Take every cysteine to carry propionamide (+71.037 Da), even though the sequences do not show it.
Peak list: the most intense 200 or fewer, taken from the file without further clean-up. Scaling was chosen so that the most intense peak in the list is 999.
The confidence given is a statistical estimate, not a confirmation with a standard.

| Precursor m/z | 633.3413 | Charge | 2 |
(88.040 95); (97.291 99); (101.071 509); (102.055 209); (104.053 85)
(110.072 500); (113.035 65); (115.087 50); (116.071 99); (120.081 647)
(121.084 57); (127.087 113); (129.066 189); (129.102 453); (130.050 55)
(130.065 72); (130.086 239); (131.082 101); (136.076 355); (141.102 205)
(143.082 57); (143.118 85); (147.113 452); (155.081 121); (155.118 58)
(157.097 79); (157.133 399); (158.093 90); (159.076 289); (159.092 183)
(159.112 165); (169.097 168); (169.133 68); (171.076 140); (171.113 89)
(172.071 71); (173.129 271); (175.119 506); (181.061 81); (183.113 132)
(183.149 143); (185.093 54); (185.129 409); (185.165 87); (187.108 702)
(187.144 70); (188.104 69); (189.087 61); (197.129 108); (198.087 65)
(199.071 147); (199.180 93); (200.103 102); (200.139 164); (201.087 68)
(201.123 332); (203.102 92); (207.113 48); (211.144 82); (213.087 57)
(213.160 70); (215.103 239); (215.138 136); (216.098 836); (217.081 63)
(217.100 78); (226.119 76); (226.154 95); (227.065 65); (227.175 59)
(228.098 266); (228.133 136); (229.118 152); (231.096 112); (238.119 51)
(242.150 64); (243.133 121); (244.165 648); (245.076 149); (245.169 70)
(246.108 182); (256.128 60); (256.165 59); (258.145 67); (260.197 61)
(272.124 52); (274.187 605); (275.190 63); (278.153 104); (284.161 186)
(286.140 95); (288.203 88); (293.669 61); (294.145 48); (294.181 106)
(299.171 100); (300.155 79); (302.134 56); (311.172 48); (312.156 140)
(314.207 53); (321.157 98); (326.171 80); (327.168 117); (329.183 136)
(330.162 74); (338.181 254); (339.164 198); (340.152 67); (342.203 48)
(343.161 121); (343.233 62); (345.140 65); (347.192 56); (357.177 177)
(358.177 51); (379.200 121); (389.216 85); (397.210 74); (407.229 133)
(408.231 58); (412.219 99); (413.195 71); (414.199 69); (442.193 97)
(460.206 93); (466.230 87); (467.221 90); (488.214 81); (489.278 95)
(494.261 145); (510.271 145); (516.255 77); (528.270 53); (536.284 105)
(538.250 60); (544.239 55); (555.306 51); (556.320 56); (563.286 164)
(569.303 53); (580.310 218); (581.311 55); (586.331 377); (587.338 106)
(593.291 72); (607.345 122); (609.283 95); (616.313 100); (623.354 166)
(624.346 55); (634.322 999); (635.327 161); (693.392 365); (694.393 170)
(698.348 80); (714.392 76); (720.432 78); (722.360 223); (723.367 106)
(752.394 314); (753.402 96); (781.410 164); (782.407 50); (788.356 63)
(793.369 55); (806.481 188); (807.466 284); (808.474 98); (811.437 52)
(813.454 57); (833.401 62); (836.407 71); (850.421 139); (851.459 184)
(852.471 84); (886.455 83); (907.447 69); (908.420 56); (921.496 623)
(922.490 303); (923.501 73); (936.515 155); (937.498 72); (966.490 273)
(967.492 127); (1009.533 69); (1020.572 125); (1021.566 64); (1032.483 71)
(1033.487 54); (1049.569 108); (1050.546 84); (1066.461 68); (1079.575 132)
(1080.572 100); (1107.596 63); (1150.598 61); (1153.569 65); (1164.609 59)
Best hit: TGSVDILLEYR
P(correct): 0.99
PTMs: none | Chemical formula: C56H92N14O19 | Calculated monoisotopic mass: 1264.6663 Da | Error: +1.4 ppm | Intensity explained: 17% | Bonds covered: 10 of 10 | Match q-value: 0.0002 | Source protein: Coagulation factor XIII A chain (F13A1, P00488) | Organism: Homo sapiens | Cleavage: one end was not made by the enzyme | Order not fixed by the main ion series: none
Labelled peaks:
ion	m/z
imm. D	88.040
imm. E	102.055
a2	131.082
imm. Y	136.076
y1-NH3	158.093
b2	159.076
y1	175.119
b3-H2O	228.098
b3	246.108
int. SVD	302.134
y2-NH3	321.157
b4-H2O	327.168
y2	338.181
int. DIL	342.203
b5-H2O	442.193
b5	460.206
y3	467.221
y4-NH3	563.286
y4	580.310
y4 iso1	581.311
y5	693.392
y5 iso1	694.393
y6	806.481
y7	921.496
y8	1020.572
y8 iso1	1021.566
y9	1107.596
y10	1164.609

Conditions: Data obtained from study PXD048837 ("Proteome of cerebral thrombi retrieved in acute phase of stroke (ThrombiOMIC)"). Sampled organism(s): Homo sapiens. Enzymatic digestion was performed using trypsin. Fragment spectra were generated by HCD and measured on Q Exactive.